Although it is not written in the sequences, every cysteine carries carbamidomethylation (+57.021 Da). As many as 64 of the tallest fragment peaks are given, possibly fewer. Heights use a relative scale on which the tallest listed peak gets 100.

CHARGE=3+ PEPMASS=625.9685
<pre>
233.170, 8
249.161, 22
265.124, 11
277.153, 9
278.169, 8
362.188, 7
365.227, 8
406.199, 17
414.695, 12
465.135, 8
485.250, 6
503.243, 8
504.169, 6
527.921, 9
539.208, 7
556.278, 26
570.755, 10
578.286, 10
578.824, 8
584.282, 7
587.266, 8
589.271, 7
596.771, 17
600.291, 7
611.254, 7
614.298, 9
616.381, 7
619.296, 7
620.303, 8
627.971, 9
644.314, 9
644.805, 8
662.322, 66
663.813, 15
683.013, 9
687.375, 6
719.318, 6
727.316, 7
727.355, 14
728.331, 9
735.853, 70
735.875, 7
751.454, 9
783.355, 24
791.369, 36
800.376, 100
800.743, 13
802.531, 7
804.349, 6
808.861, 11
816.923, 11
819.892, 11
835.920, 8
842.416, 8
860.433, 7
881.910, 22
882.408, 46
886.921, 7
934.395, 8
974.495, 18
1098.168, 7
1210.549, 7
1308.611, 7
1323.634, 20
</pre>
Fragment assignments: 616.381 -> y5 | 974.495 -> y8 +NDE | 556.278 -> y9^2+ +H | 1323.634 -> y11 +PD | 662.322 -> y11^2+ | 735.853 -> y12^2+ +F | 800.376 -> y13^2+ +E | 881.910 -> y14^2+ +Y | 277.153 -> b2 +LY | 406.199 -> b3 +E | 791.369 -> y13-H2O^2+ | 249.161 -> a2 | 882.408 -> y14^2+ isotope
Ranked matches:
1) LYEFPDHNDENKLNK [99%]
Elemental formula: C83H122N22O28 | Error: +2.0 ppm | Bonds covered: 7 of 14 | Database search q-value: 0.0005 | Observed mass: 1874.884 Da | Stretches of unproven order: P5-D6, N8-E10, N11-K15

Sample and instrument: Sample origin: Adineta vaga. Conditions of this sample: material: whole animal soluble protein extract. Peptides were produced with trypsin as the protease. Spectra from timsTOF Pro.